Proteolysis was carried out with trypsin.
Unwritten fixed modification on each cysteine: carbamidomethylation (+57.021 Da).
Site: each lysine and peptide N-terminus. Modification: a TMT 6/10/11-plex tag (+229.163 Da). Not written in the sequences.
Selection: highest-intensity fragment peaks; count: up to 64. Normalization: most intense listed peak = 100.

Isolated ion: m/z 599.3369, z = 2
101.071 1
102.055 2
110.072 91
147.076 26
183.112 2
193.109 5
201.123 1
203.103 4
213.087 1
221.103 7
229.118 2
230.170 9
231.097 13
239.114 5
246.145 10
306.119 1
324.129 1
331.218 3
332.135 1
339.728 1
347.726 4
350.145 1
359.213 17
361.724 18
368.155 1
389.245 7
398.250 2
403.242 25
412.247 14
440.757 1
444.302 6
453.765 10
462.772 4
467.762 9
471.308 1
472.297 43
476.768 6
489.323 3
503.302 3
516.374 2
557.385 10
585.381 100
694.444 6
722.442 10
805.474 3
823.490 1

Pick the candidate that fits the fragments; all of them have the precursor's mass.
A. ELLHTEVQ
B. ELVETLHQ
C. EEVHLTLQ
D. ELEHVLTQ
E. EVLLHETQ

Pick A, ELLHTEVQ. Compare the matched b and y ions: 10 for A, 3 for B, 2 for C, 3 for D and 2 for E.

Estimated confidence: 0.99
Assignments: 585.381 [b3], 110.072 [immonium H], 472.297 [b2], 147.076 [y1], 403.242 [b5-H2O 2+], 361.724 [b4 2+], 359.213 [b1], 412.247 [b5 2+], 231.097 [internal-TE], 246.145 [y2], 722.442 [b4], 557.385 [a3], 230.170 [tag ion], 467.762 [b6-H2O 2+], 221.103 [internal-HT-H2O], 694.444 [a4], 444.302 [a2], 476.768 [b6 2+], 239.114 [internal-HT], 203.103 [internal-TE-CO], 331.218 [a1], 805.474 [b5-H2O], 229.118 [y2-NH3], 102.055 [immonium E], 350.145 [internal-HTE-H2O], 368.155 [internal-HTE], 101.071 [immonium Q], 213.087 [internal-TE-H2O], 823.490 [b5]